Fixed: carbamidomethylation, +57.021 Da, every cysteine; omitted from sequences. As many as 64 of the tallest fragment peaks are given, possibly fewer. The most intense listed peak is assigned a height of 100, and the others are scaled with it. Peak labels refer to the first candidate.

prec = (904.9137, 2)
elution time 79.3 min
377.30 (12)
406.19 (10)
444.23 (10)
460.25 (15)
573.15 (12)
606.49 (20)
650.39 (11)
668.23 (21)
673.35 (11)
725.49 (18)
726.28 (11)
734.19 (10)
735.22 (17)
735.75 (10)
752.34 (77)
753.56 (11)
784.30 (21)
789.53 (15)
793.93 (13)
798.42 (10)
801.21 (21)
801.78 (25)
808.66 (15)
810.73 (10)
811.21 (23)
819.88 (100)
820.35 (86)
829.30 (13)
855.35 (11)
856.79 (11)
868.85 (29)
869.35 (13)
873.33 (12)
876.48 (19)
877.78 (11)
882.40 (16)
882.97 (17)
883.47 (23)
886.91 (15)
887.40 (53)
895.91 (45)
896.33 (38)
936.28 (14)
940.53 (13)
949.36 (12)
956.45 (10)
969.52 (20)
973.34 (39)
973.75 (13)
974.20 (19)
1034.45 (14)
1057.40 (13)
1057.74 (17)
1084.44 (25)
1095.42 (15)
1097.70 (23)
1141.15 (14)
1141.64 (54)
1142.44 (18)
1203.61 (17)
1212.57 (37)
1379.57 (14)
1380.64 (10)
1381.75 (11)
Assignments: 377.30 y3, 606.49 y5, 650.39 b7-H2O, 725.49 b8, 735.22 y6, 819.88 y15++, 876.48 y16++, 882.40 y7, 895.91 precursor-H2O++, 969.52 y8, 1084.44 y9, 1141.64 y10, 1203.61 b12, 1212.57 y11
Possible identities:
#1 GLPLSEAGDSFETQSDR [firm]
Elemental formula: C75H117N21O31 | Error: -5.3 ppm | Explained intensity: 30% | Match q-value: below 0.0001 | Neutral mass: 1807.813 Da | Order not fixed by the main ion series: P3-E6, T13-Q14, S15-R17

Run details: Derived from Prymnesium parvum. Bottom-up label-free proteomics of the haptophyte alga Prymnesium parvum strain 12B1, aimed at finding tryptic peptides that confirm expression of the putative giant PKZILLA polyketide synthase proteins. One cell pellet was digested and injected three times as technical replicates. Conditions of this sample: strain: 12B1; material: lyophilized cell pellet; extract: tryptic peptides (urea/SDS lysate). Digestion was done with trypsin. Instrument: Orbitrap Fusion (fragmentation by CID). Fragment tolerance: 0.5 m/z.